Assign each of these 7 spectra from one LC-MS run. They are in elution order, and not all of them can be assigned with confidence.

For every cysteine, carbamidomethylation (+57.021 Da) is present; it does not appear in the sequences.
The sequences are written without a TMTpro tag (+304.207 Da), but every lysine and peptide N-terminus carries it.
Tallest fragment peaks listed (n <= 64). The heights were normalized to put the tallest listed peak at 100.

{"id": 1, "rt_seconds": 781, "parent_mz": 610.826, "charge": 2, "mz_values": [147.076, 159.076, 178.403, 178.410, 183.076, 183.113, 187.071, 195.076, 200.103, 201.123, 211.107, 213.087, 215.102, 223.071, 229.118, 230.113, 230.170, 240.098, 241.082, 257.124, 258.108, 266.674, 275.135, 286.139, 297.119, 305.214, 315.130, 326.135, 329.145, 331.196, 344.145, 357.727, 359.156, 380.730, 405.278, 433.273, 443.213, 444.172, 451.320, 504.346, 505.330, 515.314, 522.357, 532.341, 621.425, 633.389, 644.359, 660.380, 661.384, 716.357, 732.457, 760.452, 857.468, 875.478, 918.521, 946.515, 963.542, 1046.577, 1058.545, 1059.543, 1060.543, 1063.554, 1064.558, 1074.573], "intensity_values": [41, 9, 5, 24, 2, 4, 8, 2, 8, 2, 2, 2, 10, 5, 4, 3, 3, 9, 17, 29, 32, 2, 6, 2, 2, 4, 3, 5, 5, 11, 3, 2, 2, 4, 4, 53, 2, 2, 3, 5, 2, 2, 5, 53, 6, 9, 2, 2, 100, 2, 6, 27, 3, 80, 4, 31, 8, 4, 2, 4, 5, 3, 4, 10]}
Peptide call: QVEVDAQQ
Conf.: 0.99
Not ruled out: none close
Modifications: only the fixed ones
Bonds covered: 7 of 7
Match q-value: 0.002
Fragment matches:
147.076: y1
159.076: internal DA-CO
187.071: internal DA
200.103: internal AQ
201.123: internal VE-CO
211.107: internal VE-H2O
215.102: internal VD
229.118: internal VE
257.124: y2-H2O
258.108: y2-NH3
275.135: y2
286.139: internal VDA
305.214: cleaved tag
315.130: internal DAQ
326.135: internal EVD-H2O
329.145: y3-NH3
344.145: internal EVD
405.278: a1
433.273: b1
443.213: internal VEVD
444.172: y4-NH3
504.346: a2
515.314: b2-NH3
532.341: b2
633.389: a3
644.359: b3-NH3
661.384: b3
732.457: a4
760.452: b4
857.468: b5-H2O
875.478: b5
918.521: a6
946.515: b6
1046.577: a7
1074.573: b7

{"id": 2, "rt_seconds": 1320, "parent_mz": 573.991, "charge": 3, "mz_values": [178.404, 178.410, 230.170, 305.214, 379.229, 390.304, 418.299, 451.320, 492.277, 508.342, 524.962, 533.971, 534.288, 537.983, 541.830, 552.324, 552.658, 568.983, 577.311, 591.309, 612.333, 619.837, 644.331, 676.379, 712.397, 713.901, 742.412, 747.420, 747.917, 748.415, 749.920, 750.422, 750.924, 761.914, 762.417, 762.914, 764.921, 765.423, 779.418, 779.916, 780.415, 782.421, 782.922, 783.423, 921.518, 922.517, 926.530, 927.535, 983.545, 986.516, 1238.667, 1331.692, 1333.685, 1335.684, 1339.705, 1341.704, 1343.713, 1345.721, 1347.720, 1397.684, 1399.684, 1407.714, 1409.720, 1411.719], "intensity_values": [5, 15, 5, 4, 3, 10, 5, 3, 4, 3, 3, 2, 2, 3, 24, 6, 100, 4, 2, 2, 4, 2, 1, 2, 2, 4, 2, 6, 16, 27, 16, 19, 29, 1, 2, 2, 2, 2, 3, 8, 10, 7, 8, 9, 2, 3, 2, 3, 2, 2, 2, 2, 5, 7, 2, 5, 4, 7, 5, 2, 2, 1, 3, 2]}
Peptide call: no peptide assigned

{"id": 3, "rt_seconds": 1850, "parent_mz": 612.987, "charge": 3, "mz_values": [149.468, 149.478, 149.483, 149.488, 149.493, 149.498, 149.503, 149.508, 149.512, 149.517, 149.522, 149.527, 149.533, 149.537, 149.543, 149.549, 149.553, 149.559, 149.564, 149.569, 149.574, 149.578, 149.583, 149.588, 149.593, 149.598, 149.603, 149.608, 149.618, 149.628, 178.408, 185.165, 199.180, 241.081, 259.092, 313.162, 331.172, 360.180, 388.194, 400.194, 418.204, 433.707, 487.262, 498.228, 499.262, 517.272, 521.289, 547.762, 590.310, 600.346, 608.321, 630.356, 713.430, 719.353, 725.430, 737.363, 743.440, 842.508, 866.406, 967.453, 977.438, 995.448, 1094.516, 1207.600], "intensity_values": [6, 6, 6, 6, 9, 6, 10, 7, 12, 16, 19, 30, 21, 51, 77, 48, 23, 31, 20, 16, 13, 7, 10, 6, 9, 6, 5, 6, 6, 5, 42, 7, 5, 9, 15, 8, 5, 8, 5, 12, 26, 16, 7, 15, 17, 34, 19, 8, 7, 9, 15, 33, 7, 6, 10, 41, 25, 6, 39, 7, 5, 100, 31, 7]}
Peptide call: SESEEEVLLVSS[-18.0106]SR
Conf.: 0.40
Not ruled out: SESEEEVLLVSSS[-18.0106]R, 0.40
Positional isomers that this scan does not fully resolve.
Fragment matches for the first candidate:
241.081: internal EE-H2O
259.092: internal EE
313.162: y3-H2O
331.172: y3
400.194: y4-H2O
418.204: y4
499.262: y5-H2O
517.272: y5
521.289: b2
590.310: b3-H2O
608.321: b3
630.356: y6
719.353: b4-H2O
725.430: y7-H2O
737.363: b4
743.440: y7
842.508: y8
866.406: b5
967.453: a6
977.438: b6-H2O
995.448: b6
1094.516: b7
1207.600: b8

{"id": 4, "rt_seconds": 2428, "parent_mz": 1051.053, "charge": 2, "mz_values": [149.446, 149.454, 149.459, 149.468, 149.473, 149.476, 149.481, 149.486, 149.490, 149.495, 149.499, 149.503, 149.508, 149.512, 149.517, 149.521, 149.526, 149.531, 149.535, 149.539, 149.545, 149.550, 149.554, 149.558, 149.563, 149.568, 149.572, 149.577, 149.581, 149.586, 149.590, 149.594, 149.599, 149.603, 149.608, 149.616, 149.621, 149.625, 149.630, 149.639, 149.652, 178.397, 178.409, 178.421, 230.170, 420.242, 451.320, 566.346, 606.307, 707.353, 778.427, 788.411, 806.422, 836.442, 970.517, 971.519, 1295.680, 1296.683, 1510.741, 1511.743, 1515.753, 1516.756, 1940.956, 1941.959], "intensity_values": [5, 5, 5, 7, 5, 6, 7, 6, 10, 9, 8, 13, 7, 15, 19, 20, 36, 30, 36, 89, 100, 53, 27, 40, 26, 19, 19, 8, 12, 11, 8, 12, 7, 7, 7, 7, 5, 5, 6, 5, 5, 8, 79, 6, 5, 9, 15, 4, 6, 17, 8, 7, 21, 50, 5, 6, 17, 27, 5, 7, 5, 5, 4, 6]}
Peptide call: N[+0.9840]GETVPIDEQFDK
Conf.: 0.85
Not ruled out: none close
Modifications: deamidation on N1
Bonds covered: 7 of 12
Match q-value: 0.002
Fragment matches:
420.242: b1
451.320: y1
566.346: y2
606.307: b3
707.353: b4
778.427: a5
788.411: b5-H2O
806.422: b5
970.517: y5
971.519: y5 isotope
1295.680: y8

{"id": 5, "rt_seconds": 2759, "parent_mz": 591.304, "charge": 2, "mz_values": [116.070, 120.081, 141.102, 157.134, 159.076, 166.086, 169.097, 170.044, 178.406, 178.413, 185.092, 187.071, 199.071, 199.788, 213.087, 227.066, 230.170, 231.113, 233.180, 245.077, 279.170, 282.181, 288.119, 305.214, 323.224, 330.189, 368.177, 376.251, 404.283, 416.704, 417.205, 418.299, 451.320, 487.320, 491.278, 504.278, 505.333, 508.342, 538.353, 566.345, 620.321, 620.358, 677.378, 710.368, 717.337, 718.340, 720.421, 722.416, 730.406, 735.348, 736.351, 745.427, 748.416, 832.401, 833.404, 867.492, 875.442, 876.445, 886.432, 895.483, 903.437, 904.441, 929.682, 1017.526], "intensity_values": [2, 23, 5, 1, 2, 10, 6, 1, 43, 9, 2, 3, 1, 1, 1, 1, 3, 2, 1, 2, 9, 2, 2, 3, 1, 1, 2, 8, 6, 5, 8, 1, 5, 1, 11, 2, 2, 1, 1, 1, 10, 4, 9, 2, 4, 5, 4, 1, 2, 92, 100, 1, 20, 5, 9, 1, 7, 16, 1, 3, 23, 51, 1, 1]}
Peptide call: ADEDPALF
Conf.: 0.99
Not ruled out: none close
Modifications: only the fixed ones
Bonds covered: 7 of 7
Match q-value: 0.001
Fragment matches:
120.081: immonium F
166.086: y1
279.170: y2
282.181: internal PAL
305.214: cleaved tag
376.251: b1
491.278: b2
620.321: b3
717.337: b4-H2O
735.348: b4
832.401: b5
875.442: a6
903.437: b6

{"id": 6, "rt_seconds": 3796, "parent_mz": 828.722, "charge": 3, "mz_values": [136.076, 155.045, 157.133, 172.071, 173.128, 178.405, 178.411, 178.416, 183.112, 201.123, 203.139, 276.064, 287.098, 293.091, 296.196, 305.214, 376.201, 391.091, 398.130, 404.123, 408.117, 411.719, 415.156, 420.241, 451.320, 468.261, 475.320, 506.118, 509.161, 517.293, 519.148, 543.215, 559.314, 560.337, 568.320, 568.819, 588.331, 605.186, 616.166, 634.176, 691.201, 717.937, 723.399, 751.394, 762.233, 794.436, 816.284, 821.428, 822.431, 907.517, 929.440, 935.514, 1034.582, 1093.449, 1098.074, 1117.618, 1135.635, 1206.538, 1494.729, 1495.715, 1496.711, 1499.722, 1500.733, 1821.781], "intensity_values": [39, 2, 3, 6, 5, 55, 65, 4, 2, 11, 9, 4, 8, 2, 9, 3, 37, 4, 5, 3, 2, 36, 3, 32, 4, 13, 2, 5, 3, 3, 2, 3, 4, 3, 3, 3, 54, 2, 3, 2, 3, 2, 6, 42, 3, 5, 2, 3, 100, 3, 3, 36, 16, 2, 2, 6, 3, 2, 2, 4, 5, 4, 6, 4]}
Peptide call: DPAYAIVTVDDCDQGANGDIA
Conf.: 0.90
Not ruled out: none close
Modifications: only the fixed ones
Bonds covered: 9 of 20
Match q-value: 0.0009
Fragment matches:
136.076: immonium Y
172.071: internal NG
173.128: internal VT-CO
183.112: internal VT-H2O
201.123: internal VT
203.139: y2
276.064: internal DC
287.098: internal NGD
305.214: cleaved tag
391.091: internal DDC
404.123: internal CDQ
420.241: b1
506.118: internal DDCD
517.293: b2
519.148: internal DCDQ
560.337: a3
588.331: b3
723.399: a4
751.394: b4
794.436: a5
822.431: b5
907.517: a6
935.514: b6
1034.582: b7
1117.618: b8-H2O
1135.635: b8

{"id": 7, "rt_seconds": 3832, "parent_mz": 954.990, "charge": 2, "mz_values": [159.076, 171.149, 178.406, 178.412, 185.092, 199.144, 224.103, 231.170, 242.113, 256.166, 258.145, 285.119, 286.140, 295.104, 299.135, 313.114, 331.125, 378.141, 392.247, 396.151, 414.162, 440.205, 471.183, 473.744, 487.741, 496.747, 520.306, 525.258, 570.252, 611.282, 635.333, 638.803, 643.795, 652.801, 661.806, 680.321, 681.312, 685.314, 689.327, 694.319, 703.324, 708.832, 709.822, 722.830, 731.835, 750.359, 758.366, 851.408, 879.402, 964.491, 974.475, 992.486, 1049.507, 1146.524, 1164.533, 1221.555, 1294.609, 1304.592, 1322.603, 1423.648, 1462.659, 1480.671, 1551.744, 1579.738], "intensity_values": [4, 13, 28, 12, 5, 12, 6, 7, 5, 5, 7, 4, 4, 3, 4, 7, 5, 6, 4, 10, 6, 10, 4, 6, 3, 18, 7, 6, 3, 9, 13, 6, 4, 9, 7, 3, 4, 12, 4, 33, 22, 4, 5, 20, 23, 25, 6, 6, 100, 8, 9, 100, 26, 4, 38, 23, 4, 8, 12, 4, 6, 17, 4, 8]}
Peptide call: SQDDEIGDGTTGVVVL
Conf.: 0.99
Not ruled out: none close
Modifications: only the fixed ones
Bonds covered: 14 of 15
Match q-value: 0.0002
Fragment matches:
159.076: internal GT
171.149: internal VV-CO
199.144: internal VV
231.170: y2
256.166: internal GVV
258.145: internal TGV
286.140: internal IGD
331.125: internal GDGT
392.247: b1
520.306: b2
635.333: b3
750.359: b4
851.408: a5
879.402: b5
964.491: a6
974.475: b6-H2O
992.486: b6
1049.507: b7
1146.524: b8-H2O
1164.533: b8
1221.555: b9
1294.609: a10
1304.592: b10-H2O
1322.603: b10
1423.648: b11
1462.659: b12-H2O
1480.671: b12
1551.744: a13
1579.738: b13

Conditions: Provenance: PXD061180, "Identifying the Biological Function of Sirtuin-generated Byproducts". Organism(s): Homo sapiens. Sample details: strain: HCT116; material: cell lysate; extract: soluble fraction after 48-58 °C heat gradient; multiplexed treatments: water control, O-acetyl-ADP-ribose, ADP-ribose, nicotinamide, NAD, AMP (1 mM each). Cleavage enzyme: trypsin. Mass spectrometer Orbitrap Fusion Lumos, fragmentation HCD.